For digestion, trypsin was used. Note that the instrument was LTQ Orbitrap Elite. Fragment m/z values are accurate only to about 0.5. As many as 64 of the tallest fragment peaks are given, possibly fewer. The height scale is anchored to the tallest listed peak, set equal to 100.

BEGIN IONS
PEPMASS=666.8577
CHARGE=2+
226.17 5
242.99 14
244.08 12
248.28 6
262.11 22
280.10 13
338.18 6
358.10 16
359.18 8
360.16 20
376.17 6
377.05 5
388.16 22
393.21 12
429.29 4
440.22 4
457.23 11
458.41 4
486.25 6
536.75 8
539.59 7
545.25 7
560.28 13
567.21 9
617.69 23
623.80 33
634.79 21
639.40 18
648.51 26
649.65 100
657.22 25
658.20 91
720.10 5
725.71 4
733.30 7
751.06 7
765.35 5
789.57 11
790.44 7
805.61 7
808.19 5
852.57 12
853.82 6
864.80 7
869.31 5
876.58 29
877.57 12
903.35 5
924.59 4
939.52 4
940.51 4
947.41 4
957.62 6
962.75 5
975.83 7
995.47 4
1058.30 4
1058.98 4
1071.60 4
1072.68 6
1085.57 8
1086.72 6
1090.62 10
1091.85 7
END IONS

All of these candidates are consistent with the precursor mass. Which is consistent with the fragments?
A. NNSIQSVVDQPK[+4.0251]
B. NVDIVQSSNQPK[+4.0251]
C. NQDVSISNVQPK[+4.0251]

Answer: C
Matches (b and y ions) = 5 for A, 5 for B and 12 for C.

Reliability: 0.99
Fragment matches: 248.28 (y2) | 376.17 (y3) | 789.57 (y7) | 876.58 (y8) | 1090.62 (y10) | 242.99 (b2) | 358.10 (b3) | 457.23 (b4) | 657.22 (b6) | 1085.57 (b10) | 1072.68 (y10-H2O) | 226.17 (b2-NH3) | 440.22 (b4-NH3) | 639.40 (b6-H2O) | 939.52 (b9-H2O) | 940.51 (b9-NH3) | 429.29 (a4) | 658.20 (precursor-H2O^2) | 790.44 (y7 13C) | 877.57 (y8 13C) | 1086.72 (b10 13C)